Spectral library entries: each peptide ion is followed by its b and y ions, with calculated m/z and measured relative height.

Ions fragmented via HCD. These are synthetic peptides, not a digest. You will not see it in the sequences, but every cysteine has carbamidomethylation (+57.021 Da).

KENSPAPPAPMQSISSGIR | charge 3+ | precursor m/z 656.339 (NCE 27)
175.1190 6 y1
258.1448 2 b2
345.2245 6 y3
362.6848 22 b7++
411.2112 16 b8++
424.2352 2 y8++
432.2565 8 y4
446.7298 9 b9++
459.2198 5 b4
489.7555 2 y9++
495.2562 16 b10++
519.2885 43 y5
538.2819 100 y10++
560.7764 2 b11++
622.3268 7 y12++
624.8057 9 b12++
627.3097 66 b6
632.3726 17 y6
668.3217 9 b13++
670.8532 55 y13++
706.3718 3 y14++
719.4046 46 y7
724.3624 8 b7
768.3798 2 b15++
847.4632 44 y8
855.4356 30 y17++
892.4523 90 b9
978.5037 12 y9
1075.5564 35 y10
1120.5455 8 b11
1146.5936 4 y11
1243.6464 7 y12

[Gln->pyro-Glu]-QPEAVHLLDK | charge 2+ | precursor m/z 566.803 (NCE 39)
147.1128 44 y1
209.0921 55 b2
262.1397 52 y2
313.1870 8 y5++
338.1347 100 b3
362.7213 2 y6++
375.2238 34 y3
398.2398 3 y7++
409.1718 37 b4
488.3079 32 y4
508.2402 11 b5
511.2875 1 y9++
625.3668 41 y5
645.2991 43 b6
724.4352 14 y6
758.3832 14 b7
795.4723 8 y7
871.4672 4 b8
924.5149 6 y8
986.4942 6 b9

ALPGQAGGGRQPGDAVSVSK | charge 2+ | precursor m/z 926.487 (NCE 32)
147.1128 4 y1
185.1284 2 b2
234.1448 20 y2
333.2133 6 y3
339.2027 1 b4
420.2453 15 y4
519.3137 3 y5
538.2984 1 b6
590.3508 10 y6
667.3340 2 b15++
693.3602 2 y15++
709.3628 1 b9
716.8682 1 b16++
757.3895 1 y16++
785.9003 2 y17++
834.4266 100 y18++
859.4520 6 y9
865.4639 2 b10
890.9686 4 y19++
993.5225 5 b11
1200.6332 1 y12
1257.6545 3 y13
1262.6237 13 b14
1314.6760 8 y14
1333.6608 3 b15
1385.7131 7 y15
1432.7291 6 b16
1513.7717 2 y16
1519.7612 3 b17
1570.7932 4 y17
1618.8296 3 b18
1667.8459 6 y18